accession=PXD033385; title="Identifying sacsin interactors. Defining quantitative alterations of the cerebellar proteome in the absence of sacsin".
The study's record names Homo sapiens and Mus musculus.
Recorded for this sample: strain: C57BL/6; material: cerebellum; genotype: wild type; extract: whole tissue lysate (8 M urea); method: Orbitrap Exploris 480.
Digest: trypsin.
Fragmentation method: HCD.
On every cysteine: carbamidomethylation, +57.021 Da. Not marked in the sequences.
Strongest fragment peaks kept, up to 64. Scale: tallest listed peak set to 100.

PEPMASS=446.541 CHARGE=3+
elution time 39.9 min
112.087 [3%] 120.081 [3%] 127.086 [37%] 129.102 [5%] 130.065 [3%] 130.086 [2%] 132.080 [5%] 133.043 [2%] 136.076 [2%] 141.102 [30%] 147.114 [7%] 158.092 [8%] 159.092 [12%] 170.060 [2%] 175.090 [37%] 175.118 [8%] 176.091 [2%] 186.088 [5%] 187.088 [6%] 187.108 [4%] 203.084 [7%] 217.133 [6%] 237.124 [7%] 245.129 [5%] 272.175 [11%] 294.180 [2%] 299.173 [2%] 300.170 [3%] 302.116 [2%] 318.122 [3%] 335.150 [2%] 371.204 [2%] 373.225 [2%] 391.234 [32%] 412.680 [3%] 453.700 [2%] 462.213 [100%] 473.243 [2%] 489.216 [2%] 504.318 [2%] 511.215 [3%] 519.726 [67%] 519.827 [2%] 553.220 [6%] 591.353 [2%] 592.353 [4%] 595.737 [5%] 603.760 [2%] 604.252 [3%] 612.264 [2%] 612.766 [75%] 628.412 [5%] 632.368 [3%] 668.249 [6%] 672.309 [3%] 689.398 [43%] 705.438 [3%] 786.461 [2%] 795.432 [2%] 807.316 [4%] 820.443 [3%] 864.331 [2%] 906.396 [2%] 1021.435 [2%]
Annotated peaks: 175.118: y1, 335.150: y2, 553.220: y4, 668.249: y5, 412.680: y6²⁺, 462.213: y7²⁺, 519.726: y8²⁺, 612.766: y9²⁺, 300.170: b2, 158.092: y1-NH3, 318.122: y2-NH3, 807.316: y6-NH3, 906.396: y7-NH3, 453.700: y7-NH3²⁺, 511.215: y8-NH3²⁺, 603.760: y9-H2O²⁺, 604.252: y9-NH3²⁺, 272.175: a2, 302.116: int WD, 371.204: int DVR, 112.087: immonium R-NH3, 133.043: immonium C(cam), 159.092: immonium W
Plausible peptides:
1. LWDVRDSMCR: highly likely
Mods: only the fixed ones
Cleavages seen: 8 of 9
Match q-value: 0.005
Neutral mass: 1336.601 Da
Order not shown by the fragments: S7-M8